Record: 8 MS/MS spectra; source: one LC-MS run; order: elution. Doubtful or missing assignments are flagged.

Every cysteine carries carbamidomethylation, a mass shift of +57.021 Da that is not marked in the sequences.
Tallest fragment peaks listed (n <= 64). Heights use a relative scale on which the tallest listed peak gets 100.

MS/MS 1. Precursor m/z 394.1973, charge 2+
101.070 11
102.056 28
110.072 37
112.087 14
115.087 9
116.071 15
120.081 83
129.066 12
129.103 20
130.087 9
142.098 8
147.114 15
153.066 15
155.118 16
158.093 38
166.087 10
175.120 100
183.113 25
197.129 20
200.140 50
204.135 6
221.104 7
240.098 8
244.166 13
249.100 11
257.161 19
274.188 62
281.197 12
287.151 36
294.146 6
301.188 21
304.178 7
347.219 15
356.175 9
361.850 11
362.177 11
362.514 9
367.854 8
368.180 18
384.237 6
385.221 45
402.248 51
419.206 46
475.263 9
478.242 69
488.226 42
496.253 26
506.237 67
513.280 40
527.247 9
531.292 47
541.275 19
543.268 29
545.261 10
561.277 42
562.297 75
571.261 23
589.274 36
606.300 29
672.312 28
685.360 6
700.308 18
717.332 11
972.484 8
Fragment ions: 147.114 -> y1, 244.166 -> y2, 301.188 -> y3, 545.261 -> y5, 129.103 -> y1-H2O, 130.087 -> y1-NH3, 527.247 -> y5-H2O, 102.056 -> a1
First choice: ELEDGPK
Match probability: 65%
Not ruled out: n/a
Measured neutral mass: 786.380 Da

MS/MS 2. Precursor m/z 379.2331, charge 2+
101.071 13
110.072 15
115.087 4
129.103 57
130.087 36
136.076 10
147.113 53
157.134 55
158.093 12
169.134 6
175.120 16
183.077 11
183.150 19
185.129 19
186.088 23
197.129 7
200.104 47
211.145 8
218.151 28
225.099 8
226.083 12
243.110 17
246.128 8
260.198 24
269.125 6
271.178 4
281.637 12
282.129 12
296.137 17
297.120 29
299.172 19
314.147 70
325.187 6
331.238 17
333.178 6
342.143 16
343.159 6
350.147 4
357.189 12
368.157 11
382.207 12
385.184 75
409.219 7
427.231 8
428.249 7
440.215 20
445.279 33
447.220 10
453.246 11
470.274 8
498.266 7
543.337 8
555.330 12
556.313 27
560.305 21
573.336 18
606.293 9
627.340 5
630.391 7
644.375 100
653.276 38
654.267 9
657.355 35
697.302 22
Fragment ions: 147.113 -> y1, 260.198 -> y2, 331.238 -> y3, 445.279 -> y4, 573.336 -> y5, 644.375 -> y6, 185.129 -> b2, 427.231 -> b4, 498.266 -> b5, 129.103 -> y1-H2O, 130.087 -> y1-NH3, 428.249 -> y4-NH3, 556.313 -> y5-NH3, 627.340 -> y6-NH3, 409.219 -> b4-H2O, 157.134 -> a2, 470.274 -> a5, 299.172 -> internal NAI, 314.147 -> internal AQN, 385.184 -> internal AQNA, 101.071 -> imm. Q
First choice: IAQNAIK
Match probability: 98%
Not ruled out: n/a
Chemical formula: C33H60N10O10
Calculated mass: 756.4494 Da
Precursor mass error: +3.0 ppm
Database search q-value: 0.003
Measured neutral mass: 756.452 Da

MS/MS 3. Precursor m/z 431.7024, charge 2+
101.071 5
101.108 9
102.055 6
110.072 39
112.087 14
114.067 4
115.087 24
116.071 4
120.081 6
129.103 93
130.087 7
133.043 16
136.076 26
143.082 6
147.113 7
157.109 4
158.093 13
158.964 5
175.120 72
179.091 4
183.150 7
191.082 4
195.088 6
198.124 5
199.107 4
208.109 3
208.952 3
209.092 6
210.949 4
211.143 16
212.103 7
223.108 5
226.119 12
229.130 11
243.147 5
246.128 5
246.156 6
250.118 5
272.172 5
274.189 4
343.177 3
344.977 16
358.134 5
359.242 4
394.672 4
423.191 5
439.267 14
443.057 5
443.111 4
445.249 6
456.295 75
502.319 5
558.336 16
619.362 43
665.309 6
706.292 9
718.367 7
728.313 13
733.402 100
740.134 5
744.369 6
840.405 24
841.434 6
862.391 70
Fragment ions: no assignments
First choice: none found
Measured neutral mass: 861.390 Da

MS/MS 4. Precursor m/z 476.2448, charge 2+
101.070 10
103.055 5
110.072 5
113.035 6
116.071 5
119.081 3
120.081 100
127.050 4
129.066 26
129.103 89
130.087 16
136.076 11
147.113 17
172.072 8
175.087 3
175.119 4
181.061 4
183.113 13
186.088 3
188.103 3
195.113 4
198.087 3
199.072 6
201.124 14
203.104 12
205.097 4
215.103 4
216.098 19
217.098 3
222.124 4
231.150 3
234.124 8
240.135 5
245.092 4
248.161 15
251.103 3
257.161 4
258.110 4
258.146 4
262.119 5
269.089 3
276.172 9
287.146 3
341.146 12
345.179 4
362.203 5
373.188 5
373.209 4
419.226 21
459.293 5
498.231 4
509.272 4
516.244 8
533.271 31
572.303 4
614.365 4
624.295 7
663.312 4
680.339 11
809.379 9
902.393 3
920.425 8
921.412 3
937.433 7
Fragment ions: 147.113 -> y1, 509.272 -> y4, 624.295 -> y5, 129.103 -> y1-H2O, 130.087 -> y1-NH3, 257.161 -> y2-H2O, 258.146 -> y2-NH3, 201.124 -> a2, 101.070 -> imm. Q, 136.076 -> imm. Y
First choice: EVVDYAQK
Match probability: 70%
Not ruled out: n/a
Measured neutral mass: 950.475 Da

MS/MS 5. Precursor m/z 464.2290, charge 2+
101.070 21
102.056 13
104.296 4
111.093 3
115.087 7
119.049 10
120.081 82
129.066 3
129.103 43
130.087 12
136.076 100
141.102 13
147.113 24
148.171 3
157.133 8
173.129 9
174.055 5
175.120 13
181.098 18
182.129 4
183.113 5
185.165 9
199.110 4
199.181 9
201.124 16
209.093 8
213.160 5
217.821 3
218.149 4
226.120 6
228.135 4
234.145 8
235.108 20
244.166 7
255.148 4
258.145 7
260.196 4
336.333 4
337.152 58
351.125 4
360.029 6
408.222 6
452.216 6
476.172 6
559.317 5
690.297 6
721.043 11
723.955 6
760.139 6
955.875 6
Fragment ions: no assignments
First choice: not identified
Measured neutral mass: 926.443 Da

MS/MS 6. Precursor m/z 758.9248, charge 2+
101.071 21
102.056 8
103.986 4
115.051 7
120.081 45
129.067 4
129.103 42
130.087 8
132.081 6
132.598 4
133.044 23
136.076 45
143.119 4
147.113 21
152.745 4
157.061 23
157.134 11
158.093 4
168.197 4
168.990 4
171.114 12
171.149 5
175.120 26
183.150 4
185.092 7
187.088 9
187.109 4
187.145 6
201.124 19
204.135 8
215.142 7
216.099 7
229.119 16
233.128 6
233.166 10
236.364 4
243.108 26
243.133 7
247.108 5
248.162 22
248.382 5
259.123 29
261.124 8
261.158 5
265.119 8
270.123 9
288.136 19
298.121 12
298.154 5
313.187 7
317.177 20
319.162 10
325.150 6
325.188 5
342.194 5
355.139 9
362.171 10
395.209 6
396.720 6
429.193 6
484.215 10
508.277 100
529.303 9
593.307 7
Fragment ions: no assignments
First choice: no reliable match
Measured neutral mass: 1515.835 Da

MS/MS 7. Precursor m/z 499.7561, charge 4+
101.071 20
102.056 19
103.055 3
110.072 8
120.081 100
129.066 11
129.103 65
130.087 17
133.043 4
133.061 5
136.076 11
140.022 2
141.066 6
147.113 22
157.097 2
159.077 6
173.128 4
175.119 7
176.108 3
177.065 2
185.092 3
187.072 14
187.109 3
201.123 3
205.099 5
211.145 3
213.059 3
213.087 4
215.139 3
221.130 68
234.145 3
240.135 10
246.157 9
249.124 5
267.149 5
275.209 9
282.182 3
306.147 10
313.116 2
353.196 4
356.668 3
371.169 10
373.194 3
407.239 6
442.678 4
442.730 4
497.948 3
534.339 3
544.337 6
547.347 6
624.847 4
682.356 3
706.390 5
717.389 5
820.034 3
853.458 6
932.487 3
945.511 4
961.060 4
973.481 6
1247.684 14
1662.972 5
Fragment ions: 147.113 -> y1, 275.209 -> y2, 544.337 -> y9²⁺, 1247.684 -> y10, 717.389 -> y12²⁺, 249.124 -> b2, 306.147 -> b3, 129.103 -> y1-H2O, 130.087 -> y1-NH3, 221.130 -> a2, 101.071 -> internal GA-CO, 129.066 -> internal GA, 159.077 -> internal GE-CO, 187.072 -> internal GE, 205.099 -> internal FG, 211.145 -> internal PL, 102.056 -> imm. E, 120.081 -> imm. F, 133.043 -> imm. C(cam)
First choice: TFGAGEADCGLRPLFEKK
Match probability: 90%
Not ruled out: n/a
Chemical formula: C88H138N24O27S
Calculated mass: 1994.9884 Da
Precursor mass error: +3.5 ppm
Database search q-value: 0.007
Measured neutral mass: 1994.995 Da

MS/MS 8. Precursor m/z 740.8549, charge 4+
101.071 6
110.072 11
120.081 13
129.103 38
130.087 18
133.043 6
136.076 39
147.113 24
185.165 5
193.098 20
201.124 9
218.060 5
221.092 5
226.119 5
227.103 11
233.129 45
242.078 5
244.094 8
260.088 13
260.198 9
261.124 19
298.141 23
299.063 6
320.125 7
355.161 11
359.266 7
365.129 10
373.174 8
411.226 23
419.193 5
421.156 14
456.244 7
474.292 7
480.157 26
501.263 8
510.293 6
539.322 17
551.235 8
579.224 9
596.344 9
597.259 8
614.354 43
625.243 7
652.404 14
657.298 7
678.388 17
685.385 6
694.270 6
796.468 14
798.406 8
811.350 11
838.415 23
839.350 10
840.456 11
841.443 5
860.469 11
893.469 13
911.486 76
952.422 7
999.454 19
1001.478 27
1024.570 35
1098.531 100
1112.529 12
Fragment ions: 147.113 -> y1, 860.469 -> y7, 221.092 -> b2, 657.298 -> b6, 999.454 -> b9, 1112.529 -> b10, 129.103 -> y1-H2O, 130.087 -> y1-NH3, 796.468 -> y7-CH4SO, 193.098 -> a2, 101.071 -> imm. Q, 110.072 -> imm. H, 136.076 -> imm. Y
First choice: GYIDAHVENIVQDIDSESDPQKNM(+15.99)VK
Match probability: 60%
Not ruled out: n/a
Measured neutral mass: 2959.390 Da
Looks chimeric with: DGSIKIPEALVPYCGFDVIK, charge 3, m/z 741.06; its peaks: 260.088 -> b3, 260.198 -> y2, 359.266 -> y3, 373.174 -> b4, 474.292 -> y4, 614.354 -> b6, 838.415 -> y7, 911.486 -> b9, 1001.478 -> y8, 1024.570 -> b10, 1098.531 -> y9

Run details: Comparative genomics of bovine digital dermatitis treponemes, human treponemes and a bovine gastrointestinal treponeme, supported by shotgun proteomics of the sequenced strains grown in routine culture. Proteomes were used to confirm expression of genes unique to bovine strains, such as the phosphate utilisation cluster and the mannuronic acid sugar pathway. Conditions of this sample: organism: Treponema sp. T19; material: cell pellet. The proteins had been digested by trypsin. Instrument | Q Exactive.